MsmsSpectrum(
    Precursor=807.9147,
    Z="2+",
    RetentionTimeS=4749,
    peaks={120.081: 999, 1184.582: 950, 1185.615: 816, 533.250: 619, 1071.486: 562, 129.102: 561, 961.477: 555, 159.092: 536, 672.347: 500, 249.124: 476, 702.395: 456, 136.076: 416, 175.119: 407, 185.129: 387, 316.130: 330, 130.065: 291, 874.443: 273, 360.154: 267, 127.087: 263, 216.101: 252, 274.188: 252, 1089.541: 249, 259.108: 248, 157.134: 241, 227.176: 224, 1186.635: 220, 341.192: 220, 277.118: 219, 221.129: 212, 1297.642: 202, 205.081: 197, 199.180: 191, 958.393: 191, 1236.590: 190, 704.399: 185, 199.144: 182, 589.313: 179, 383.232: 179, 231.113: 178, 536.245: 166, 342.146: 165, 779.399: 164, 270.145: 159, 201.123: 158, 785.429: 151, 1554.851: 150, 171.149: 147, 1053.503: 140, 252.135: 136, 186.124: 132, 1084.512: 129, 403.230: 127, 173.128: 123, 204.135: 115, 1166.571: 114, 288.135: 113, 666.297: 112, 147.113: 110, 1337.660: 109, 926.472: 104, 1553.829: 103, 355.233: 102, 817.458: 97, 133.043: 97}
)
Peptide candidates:
1. MGYEGKYELLILAD (prob. 0.90)
Chemical formula: C74H115N15O23S
Theoretical neutral mass: 1613.8011 Da
Explained intensity: 17%
Backbone bonds with an ion: 6 of 13
Identified fragments:
imm Y: 136.076
y2+: 205.081
b9++: 536.245
b6+: 666.297
b8+: 958.393
b9+: 1071.486
b10-H2O+: 1166.571
b10+: 1184.582
b11+: 1297.642
Likely co-fragmented peptide: EFTFQSGDLWEVR (2+), giving y1+ 175.119, y2+ 274.188, b2+ 277.118, y3+ 403.230, y4+ 589.313, y5+ 702.395, y7+ 874.443, y8+ 961.477

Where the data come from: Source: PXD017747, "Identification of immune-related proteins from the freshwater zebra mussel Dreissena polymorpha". Taxon: Dreissena polymorpha. Cleaved with trypsin. Acquisition instrument: Q Exactive HF.